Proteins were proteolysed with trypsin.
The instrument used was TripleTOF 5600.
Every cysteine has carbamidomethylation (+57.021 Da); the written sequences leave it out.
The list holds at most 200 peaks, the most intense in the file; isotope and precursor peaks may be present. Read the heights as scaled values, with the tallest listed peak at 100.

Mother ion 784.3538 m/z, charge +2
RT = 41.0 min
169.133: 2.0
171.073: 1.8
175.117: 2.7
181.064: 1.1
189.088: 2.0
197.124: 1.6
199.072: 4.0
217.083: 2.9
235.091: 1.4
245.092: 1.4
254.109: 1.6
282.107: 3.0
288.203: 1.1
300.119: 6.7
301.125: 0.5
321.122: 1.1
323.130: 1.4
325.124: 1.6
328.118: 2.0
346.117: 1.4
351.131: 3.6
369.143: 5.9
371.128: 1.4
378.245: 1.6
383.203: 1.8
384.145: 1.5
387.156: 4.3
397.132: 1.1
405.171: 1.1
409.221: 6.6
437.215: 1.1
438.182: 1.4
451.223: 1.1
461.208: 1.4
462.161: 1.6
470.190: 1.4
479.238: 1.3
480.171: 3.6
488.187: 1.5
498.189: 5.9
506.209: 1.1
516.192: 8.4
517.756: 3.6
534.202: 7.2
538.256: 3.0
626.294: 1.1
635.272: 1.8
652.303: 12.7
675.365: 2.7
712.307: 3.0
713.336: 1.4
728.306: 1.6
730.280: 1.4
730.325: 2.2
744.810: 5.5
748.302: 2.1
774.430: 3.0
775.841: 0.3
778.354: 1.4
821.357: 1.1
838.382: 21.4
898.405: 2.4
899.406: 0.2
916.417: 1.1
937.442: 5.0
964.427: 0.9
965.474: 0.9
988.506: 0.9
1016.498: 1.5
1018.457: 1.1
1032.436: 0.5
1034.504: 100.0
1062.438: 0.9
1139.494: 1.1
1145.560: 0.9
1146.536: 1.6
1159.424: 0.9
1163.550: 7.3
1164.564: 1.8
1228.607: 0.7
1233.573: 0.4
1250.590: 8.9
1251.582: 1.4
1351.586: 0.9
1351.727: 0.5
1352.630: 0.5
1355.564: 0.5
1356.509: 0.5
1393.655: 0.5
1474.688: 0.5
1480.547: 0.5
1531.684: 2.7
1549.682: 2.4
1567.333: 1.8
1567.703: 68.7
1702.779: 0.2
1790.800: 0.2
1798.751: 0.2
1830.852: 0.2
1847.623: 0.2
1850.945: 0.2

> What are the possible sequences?
ESTSEPVWNESFR
Estimated probability: 99%

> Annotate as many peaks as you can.
175.12: y1, 189.09: a2, 199.07: b2-H2O, 217.08: b2, 300.12: b3-H2O, 301.13: b3-H2O+i, 387.16: b4-H2O, 409.22: y3, 506.21: a5, 516.19: b5-H2O, 517.76: y8²⁺, 534.20: b5, 538.26: y4, 626.29: internal PVWNE, 635.27: y5-NH3, 652.30: y5, 712.31: b7-H2O, 730.33: b7, 775.84: precursor-NH3²⁺, 821.36: y6-NH3, 838.38: y6, 898.41: b8-H2O, 899.41: b8-H2O+i, 916.42: b8, 937.44: y7, 1016.50: y8-H2O, 1034.50: y8, 1146.54: y9-NH3, 1163.55: y9, 1233.57: y10-NH3, 1250.59: y10, 1567.70: precursor

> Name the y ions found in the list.
y1, y3, y4, y5, y6, y7, y8, y9 and y10.

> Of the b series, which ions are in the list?
b2, b5, b7 and b8.